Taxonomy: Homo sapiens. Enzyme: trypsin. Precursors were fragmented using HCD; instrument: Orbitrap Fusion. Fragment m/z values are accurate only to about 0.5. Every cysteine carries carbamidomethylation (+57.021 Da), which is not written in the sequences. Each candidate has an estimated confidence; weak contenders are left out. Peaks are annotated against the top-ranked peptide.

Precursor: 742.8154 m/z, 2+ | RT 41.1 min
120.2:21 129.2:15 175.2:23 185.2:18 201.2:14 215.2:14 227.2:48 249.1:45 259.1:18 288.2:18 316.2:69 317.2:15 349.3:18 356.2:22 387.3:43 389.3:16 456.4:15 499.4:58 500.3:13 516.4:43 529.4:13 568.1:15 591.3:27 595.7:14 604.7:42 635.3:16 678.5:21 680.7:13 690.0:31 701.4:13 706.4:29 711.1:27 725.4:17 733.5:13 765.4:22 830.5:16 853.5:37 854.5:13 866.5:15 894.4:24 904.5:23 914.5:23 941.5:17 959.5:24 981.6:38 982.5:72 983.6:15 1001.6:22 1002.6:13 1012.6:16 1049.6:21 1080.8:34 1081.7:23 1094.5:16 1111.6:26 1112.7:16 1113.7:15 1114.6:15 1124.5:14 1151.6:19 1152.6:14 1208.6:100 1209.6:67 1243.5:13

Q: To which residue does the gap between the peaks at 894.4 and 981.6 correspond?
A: Spacing 87.2 -> serine (S), residue mass 87.0.

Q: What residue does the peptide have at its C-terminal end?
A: R, arginine.

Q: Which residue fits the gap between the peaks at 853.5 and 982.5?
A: The spacing of 129.0 matches glutamate (E), whose residue mass is 129.0.

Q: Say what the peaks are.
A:
175.2,y1
288.2,y2
389.3,y3
591.3,y5
706.4,y6
853.5,y7
982.5,y8
1111.6,y9
1208.6,y10
604.7,y10++
894.4,b7
981.6,b8
1094.5,y9-NH3
259.1,b2-H2O
356.2,b3-H2O
249.1,a2
854.5,y7 13C
983.6,y8 13C
1112.7,y9 13C
1209.6,y10 13C

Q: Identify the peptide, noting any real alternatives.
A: M(ox)EPEEFDSDTLR
Match confidence: 0.99

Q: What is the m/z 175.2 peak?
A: m/z 175.2 is y1: the last residue (R), charge 1+.

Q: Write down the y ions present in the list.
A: y1, y2, y3, y5, y6, y7, y8, y9 and y10.

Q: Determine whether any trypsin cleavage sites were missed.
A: None present.

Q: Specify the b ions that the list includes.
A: b7 and b8.